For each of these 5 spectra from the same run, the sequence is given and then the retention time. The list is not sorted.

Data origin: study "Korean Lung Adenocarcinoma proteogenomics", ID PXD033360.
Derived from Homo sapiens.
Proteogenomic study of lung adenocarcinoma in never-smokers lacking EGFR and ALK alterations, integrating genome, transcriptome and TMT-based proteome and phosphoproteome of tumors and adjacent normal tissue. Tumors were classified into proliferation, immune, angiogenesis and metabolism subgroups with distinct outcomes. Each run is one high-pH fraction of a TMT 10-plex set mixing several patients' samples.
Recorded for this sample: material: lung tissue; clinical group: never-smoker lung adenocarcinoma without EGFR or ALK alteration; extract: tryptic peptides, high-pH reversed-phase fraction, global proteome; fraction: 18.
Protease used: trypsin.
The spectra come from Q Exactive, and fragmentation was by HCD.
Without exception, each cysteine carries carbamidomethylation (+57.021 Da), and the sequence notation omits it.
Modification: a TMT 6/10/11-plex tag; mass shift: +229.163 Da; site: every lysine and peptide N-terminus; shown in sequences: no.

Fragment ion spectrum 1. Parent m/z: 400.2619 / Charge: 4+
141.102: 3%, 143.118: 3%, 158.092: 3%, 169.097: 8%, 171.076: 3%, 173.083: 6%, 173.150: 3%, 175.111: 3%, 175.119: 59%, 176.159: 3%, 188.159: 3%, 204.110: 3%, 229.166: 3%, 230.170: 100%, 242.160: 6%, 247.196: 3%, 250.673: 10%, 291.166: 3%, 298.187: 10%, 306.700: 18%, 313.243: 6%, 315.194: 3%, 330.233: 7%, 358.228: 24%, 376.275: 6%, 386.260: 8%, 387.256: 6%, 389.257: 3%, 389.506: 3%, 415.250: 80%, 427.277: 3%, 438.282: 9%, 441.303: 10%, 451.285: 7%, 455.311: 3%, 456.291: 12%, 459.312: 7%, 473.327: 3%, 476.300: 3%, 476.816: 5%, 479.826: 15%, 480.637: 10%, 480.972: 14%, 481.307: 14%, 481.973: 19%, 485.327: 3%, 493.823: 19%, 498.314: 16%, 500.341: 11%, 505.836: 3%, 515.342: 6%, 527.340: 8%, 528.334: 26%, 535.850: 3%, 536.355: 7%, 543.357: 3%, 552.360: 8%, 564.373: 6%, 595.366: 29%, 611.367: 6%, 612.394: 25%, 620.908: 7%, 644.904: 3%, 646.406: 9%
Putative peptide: QGITKPAIRR - firm, 99%
Ions assigned:
141.102: 3% <int(PA-CO)>, 143.118: 3% <?>, 158.092: 3% <y1-NH3>, 169.097: 8% <int(PA)>, 171.076: 3% <?>, 173.083: 6% <?>, 173.150: 3% <?>, 175.111: 3% <?>, 175.119: 59% <y1>, 176.159: 3% <?>, 188.159: 3% <?>, 204.110: 3% <?>, 229.166: 3% <?>, 230.170: 100% <whole tag>, 242.160: 6% <?>, 247.196: 3% <?>, 250.673: 10% <?>, 291.166: 3% <?>, 298.187: 10% <y5-NH3++>, 306.700: 18% <y5++>, 313.243: 6% <?>, 315.194: 3% <?>, 330.233: 7% <a1>, 358.228: 24% <b1>, 376.275: 6% <?>, 386.260: 8% <?>, 387.256: 6% <a2>, 389.257: 3% <?>, 389.506: 3% <?>, 415.250: 80% <b2>, 427.277: 3% <y3-NH3>, 438.282: 9% <int(PAIR)>, 441.303: 10% <int(TK-H2O)>, 451.285: 7% <?>, 455.311: 3% <?>, 456.291: 12% <?>, 459.312: 7% <int(TK)>, 473.327: 3% <?>, 476.300: 3% <?>, 476.816: 5% <y6-NH3++>, 479.826: 15% <?>, 480.637: 10% <?>, 480.972: 14% <?>, 481.307: 14% <?>, 481.973: 19% <?>, 485.327: 3% <y6++>, 493.823: 19% <b5++>, 498.314: 16% <y4-NH3>, 500.341: 11% <a3>, 505.836: 3% <?>, 515.342: 6% <y4>, 527.340: 8% <y7-NH3++>, 528.334: 26% <b3>, 535.850: 3% <y7++>, 536.355: 7% <?>, 543.357: 3% <?>, 552.360: 8% <?>, 564.373: 6% <?>, 595.366: 29% <y5-NH3>, 611.367: 6% <b4-H2O>, 612.394: 25% <y5>, 620.908: 7% <y9++>, 644.904: 3% <?>, 646.406: 9% <?>
Eluted at 92.6 min

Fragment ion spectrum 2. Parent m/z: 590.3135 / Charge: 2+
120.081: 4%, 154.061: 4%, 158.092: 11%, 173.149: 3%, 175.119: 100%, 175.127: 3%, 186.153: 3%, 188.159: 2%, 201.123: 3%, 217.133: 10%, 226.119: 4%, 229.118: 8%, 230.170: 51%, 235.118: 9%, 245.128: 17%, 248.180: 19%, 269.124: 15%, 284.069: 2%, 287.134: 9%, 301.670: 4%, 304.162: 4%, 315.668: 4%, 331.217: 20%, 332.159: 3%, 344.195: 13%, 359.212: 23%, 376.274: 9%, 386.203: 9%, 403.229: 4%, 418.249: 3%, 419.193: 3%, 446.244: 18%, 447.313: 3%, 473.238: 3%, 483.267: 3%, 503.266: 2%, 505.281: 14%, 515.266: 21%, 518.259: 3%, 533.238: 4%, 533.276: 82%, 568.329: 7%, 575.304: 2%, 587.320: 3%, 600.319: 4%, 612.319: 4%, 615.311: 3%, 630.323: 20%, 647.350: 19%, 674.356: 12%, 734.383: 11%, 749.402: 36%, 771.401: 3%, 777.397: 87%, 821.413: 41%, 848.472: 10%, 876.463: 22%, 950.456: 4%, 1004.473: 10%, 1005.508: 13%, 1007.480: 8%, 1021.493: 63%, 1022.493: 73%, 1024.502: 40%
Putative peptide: ESSPFVER - firm, 99%
Ions assigned:
120.081: 4% <imm F>, 154.061: 4% <?>, 158.092: 11% <y1-NH3>, 173.149: 3% <?>, 175.119: 100% <y1>, 175.127: 3% <?>, 186.153: 3% <?>, 188.159: 2% <?>, 201.123: 3% <int(VE-CO)>, 217.133: 10% <int(PF-CO)>, 226.119: 4% <?>, 229.118: 8% <int(VE)>, 230.170: 51% <whole tag>, 235.118: 9% <?>, 245.128: 17% <int(PF)>, 248.180: 19% <?>, 269.124: 15% <?>, 284.069: 2% <?>, 287.134: 9% <y2-NH3>, 301.670: 4% <?>, 304.162: 4% <y2>, 315.668: 4% <y5-NH3++>, 331.217: 20% <a1>, 332.159: 3% <int(SPF)>, 344.195: 13% <int(PFV)>, 359.212: 23% <b1>, 376.274: 9% <?>, 386.203: 9% <y3-NH3>, 403.229: 4% <y3>, 418.249: 3% <a2>, 419.193: 3% <int(SSPF)>, 446.244: 18% <b2>, 447.313: 3% <?>, 473.238: 3% <int(PFVE)>, 483.267: 3% <?>, 503.266: 2% <?>, 505.281: 14% <a3>, 515.266: 21% <b3-H2O>, 518.259: 3% <?>, 533.238: 4% <?>, 533.276: 82% <b3>, 568.329: 7% <?>, 575.304: 2% <?>, 587.320: 3% <?>, 600.319: 4% <?>, 612.319: 4% <b4-H2O>, 615.311: 3% <?>, 630.323: 20% <b4>, 647.350: 19% <y5>, 674.356: 12% <?>, 734.383: 11% <y6>, 749.402: 36% <a5>, 771.401: 3% <?>, 777.397: 87% <b5>, 821.413: 41% <y7>, 848.472: 10% <a6>, 876.463: 22% <b6>, 950.456: 4% <?>, 1004.473: 10% <?>, 1005.508: 13% <b7>, 1007.480: 8% <?>, 1021.493: 63% <?>, 1022.493: 73% <?>, 1024.502: 40% <?>
Eluted at 107.8 min

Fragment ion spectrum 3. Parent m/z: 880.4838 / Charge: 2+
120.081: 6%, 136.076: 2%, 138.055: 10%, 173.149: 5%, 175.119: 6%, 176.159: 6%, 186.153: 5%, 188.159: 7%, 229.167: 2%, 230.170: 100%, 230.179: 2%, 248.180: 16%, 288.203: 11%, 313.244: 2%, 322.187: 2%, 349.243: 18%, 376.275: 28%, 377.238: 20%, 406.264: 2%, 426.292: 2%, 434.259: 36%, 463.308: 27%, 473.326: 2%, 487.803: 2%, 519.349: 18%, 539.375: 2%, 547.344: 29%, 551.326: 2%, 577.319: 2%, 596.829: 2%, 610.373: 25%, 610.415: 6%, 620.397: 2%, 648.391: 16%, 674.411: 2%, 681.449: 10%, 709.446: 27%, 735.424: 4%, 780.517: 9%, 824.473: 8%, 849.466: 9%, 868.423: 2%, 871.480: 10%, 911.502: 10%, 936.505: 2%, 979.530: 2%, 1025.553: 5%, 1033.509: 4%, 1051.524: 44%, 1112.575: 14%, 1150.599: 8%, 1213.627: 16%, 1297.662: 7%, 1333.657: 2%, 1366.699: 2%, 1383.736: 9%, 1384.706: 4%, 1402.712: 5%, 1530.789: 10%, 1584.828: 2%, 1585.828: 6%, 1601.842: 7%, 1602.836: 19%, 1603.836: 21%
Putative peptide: FGITSNSDVFSK - firm, 99%
Ions assigned:
120.081: 6% <imm F>, 136.076: 2% <?>, 138.055: 10% <?>, 173.149: 5% <?>, 175.119: 6% <?>, 176.159: 6% <?>, 186.153: 5% <?>, 188.159: 7% <?>, 229.167: 2% <?>, 230.170: 100% <whole tag>, 230.179: 2% <?>, 248.180: 16% <?>, 288.203: 11% <?>, 313.244: 2% <?>, 322.187: 2% <?>, 349.243: 18% <a1>, 376.275: 28% <y1>, 377.238: 20% <b1>, 406.264: 2% <a2>, 426.292: 2% <?>, 434.259: 36% <b2>, 463.308: 27% <y2>, 473.326: 2% <?>, 487.803: 2% <?>, 519.349: 18% <a3>, 539.375: 2% <?>, 547.344: 29% <b3>, 551.326: 2% <?>, 577.319: 2% <?>, 596.829: 2% <?>, 610.373: 25% <y3>, 610.415: 6% <?>, 620.397: 2% <a4>, 648.391: 16% <b4>, 674.411: 2% <?>, 681.449: 10% <?>, 709.446: 27% <y4>, 735.424: 4% <b5>, 780.517: 9% <?>, 824.473: 8% <y5>, 849.466: 9% <b6>, 868.423: 2% <?>, 871.480: 10% <p-H2O++>, 911.502: 10% <y6>, 936.505: 2% <b7>, 979.530: 2% <?>, 1025.553: 5% <y7>, 1033.509: 4% <b8-H2O>, 1051.524: 44% <b8>, 1112.575: 14% <y8>, 1150.599: 8% <b9>, 1213.627: 16% <y9>, 1297.662: 7% <b10>, 1333.657: 2% <?>, 1366.699: 2% <?>, 1383.736: 9% <y11>, 1384.706: 4% <b11>, 1402.712: 5% <?>, 1530.789: 10% <?>, 1584.828: 2% <?>, 1585.828: 6% <?>, 1601.842: 7% <?>, 1602.836: 19% <?>, 1603.836: 21% <?>
Eluted at 156.5 min

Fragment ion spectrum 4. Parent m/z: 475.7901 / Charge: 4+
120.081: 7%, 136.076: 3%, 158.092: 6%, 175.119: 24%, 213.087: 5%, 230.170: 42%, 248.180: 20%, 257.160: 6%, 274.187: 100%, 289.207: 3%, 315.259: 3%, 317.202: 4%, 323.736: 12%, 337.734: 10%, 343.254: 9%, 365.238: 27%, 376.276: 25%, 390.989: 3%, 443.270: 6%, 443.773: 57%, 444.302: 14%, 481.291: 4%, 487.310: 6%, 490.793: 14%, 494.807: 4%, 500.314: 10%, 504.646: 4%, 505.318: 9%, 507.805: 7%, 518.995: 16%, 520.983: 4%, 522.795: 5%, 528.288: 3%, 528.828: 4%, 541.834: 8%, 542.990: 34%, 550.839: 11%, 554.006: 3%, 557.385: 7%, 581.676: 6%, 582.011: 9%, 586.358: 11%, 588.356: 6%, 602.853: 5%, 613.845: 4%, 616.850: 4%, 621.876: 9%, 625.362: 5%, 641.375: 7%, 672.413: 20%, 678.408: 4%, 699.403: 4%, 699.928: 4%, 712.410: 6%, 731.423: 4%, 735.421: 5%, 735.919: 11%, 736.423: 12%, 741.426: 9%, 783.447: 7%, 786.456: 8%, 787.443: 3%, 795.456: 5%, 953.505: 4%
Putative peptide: SKPDLTAALRDVR - firm, 99%
Ions assigned:
120.081: 7% <?>, 136.076: 3% <?>, 158.092: 6% <y1-NH3>, 175.119: 24% <y1>, 213.087: 5% <int(PD)>, 230.170: 42% <whole tag>, 248.180: 20% <?>, 257.160: 6% <y2-NH3>, 274.187: 100% <y2>, 289.207: 3% <a1>, 315.259: 3% <?>, 317.202: 4% <b1>, 323.736: 12% <?>, 337.734: 10% <b2++>, 343.254: 9% <?>, 365.238: 27% <?>, 376.276: 25% <?>, 390.989: 3% <?>, 443.270: 6% <?>, 443.773: 57% <b4++>, 444.302: 14% <?>, 481.291: 4% <?>, 487.310: 6% <?>, 490.793: 14% <?>, 494.807: 4% <?>, 500.314: 10% <b5++>, 504.646: 4% <b10+++>, 505.318: 9% <?>, 507.805: 7% <y9++>, 518.995: 16% <?>, 520.983: 4% <?>, 522.795: 5% <?>, 528.288: 3% <y4-NH3>, 528.828: 4% <?>, 541.834: 8% <b6-H2O++>, 542.990: 34% <b11+++>, 550.839: 11% <b6++>, 554.006: 3% <?>, 557.385: 7% <?>, 581.676: 6% <?>, 582.011: 9% <?>, 586.358: 11% <b7++>, 588.356: 6% <?>, 602.853: 5% <?>, 613.845: 4% <y11++>, 616.850: 4% <?>, 621.876: 9% <b8++>, 625.362: 5% <?>, 641.375: 7% <y5-NH3>, 672.413: 20% <?>, 678.408: 4% <?>, 699.403: 4% <?>, 699.928: 4% <?>, 712.410: 6% <y6-NH3>, 731.423: 4% <?>, 735.421: 5% <?>, 735.919: 11% <?>, 736.423: 12% <?>, 741.426: 9% <?>, 783.447: 7% <y7-NH3>, 786.456: 8% <?>, 787.443: 3% <?>, 795.456: 5% <?>, 953.505: 4% <?>
Eluted at 132.3 min

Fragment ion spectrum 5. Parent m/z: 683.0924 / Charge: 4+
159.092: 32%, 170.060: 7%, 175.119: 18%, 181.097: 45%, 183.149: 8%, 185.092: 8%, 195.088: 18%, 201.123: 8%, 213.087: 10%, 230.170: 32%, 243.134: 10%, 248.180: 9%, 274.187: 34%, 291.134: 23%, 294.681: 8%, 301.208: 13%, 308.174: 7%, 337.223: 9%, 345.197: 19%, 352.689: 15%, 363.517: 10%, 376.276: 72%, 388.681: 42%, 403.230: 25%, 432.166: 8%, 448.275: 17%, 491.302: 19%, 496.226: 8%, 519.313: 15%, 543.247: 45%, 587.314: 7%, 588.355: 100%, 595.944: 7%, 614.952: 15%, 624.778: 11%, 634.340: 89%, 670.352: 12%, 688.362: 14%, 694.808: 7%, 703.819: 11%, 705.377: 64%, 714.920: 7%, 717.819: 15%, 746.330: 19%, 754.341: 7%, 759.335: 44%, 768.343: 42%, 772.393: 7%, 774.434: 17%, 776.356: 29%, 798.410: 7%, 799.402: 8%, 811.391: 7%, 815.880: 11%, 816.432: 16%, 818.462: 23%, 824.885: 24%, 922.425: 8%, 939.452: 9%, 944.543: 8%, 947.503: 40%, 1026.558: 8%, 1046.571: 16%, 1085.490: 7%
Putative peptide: DCRDPPDYWTIHGLWPDK - firm, 99%
Ions assigned:
159.092: 32% <imm W>, 170.060: 7% <?>, 175.119: 18% <?>, 181.097: 45% <?>, 183.149: 8% <?>, 185.092: 8% <int(DP-CO)>, 195.088: 18% <int(HG)>, 201.123: 8% <?>, 213.087: 10% <int(DP)>, 230.170: 32% <whole tag>, 243.134: 10% <?>, 248.180: 9% <?>, 274.187: 34% <?>, 291.134: 23% <?>, 294.681: 8% <y3++>, 301.208: 13% <?>, 308.174: 7% <int(IHG)>, 337.223: 9% <?>, 345.197: 19% <b1>, 352.689: 15% <?>, 363.517: 10% <?>, 376.276: 72% <y1>, 388.681: 42% <b4++>, 403.230: 25% <?>, 432.166: 8% <int(CRD)>, 448.275: 17% <?>, 491.302: 19% <y2>, 496.226: 8% <?>, 519.313: 15% <?>, 543.247: 45% <b7++>, 587.314: 7% <?>, 588.355: 100% <y3>, 595.944: 7% <b12+++>, 614.952: 15% <b13+++>, 624.778: 11% <b8++>, 634.340: 89% <?>, 670.352: 12% <?>, 688.362: 14% <?>, 694.808: 7% <?>, 703.819: 11% <?>, 705.377: 64% <?>, 714.920: 7% <?>, 717.819: 15% <b9++>, 746.330: 19% <?>, 754.341: 7% <?>, 759.335: 44% <b4-NH3>, 768.343: 42% <b10++>, 772.393: 7% <?>, 774.434: 17% <y4>, 776.356: 29% <b4>, 798.410: 7% <?>, 799.402: 8% <?>, 811.391: 7% <?>, 815.880: 11% <b11-H2O++>, 816.432: 16% <?>, 818.462: 23% <?>, 824.885: 24% <b11++>, 922.425: 8% <?>, 939.452: 9% <?>, 944.543: 8% <y6>, 947.503: 40% <?>, 1026.558: 8% <?>, 1046.571: 16% <?>, 1085.490: 7% <b7>
Eluted at 156.7 min